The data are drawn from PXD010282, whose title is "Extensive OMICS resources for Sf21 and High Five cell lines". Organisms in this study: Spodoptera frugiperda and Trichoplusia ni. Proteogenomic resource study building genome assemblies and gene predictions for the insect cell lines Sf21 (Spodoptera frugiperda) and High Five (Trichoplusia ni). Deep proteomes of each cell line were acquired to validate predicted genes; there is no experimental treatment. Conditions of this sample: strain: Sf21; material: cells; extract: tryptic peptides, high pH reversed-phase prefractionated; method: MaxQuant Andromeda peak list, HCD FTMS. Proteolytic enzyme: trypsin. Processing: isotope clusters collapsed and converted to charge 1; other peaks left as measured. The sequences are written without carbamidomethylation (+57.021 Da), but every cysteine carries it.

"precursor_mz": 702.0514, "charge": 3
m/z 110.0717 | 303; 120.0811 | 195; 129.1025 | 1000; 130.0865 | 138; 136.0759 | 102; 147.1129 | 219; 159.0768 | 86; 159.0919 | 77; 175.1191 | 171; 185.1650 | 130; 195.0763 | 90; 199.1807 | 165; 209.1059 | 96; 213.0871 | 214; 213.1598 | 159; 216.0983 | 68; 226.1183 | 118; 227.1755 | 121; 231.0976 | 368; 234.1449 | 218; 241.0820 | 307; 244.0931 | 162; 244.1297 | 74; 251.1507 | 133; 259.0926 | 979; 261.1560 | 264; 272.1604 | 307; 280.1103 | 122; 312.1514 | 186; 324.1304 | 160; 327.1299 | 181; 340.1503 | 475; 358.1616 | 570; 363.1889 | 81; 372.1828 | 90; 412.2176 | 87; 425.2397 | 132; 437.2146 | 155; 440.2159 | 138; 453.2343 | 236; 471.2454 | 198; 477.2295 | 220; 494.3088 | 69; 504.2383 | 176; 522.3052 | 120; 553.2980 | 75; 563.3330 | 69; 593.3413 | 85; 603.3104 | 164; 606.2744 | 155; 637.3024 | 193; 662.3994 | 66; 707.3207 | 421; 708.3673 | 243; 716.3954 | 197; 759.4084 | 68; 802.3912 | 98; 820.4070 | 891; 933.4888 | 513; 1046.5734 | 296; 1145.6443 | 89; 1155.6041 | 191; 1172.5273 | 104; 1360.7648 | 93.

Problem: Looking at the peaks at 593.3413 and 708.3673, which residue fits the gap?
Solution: The spacing of 115.0260 matches aspartate (D), whose residue mass is 115.0269.

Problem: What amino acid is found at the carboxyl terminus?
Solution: Lysine, symbol K.

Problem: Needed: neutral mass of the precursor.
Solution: Using (m/z − 1.00728) × 3, the mass is 2103.132 Da.

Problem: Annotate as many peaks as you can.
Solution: y1 +K (147.1129), y2 +N (261.1560), y4 +NE (504.2383), y5 +V (603.3104), y6 +L (716.3954), y10 (1155.6041), b2 +TG (159.0768), b3 +I (272.1604), b5 +LH (522.3052), b6 +A (593.3413), b7 +D (708.3673), y1-H2O (129.1025), y1-NH3 (130.0865), y2-NH3 (244.1297), y3-H2O (372.1828), a5 (494.3088), int HAD (324.1304), int PDN (327.1299), int LHAD (437.2146), int PDNI (440.2159), int PDNIL (553.2980), H immonium (110.0717)

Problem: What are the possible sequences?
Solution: TGILHADIKPDNILVNENK
Match confidence: almost certain

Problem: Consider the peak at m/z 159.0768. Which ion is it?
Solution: The ion at m/z 159.0768 is b2, corresponding to the first 2 residues (TG), charge 1+.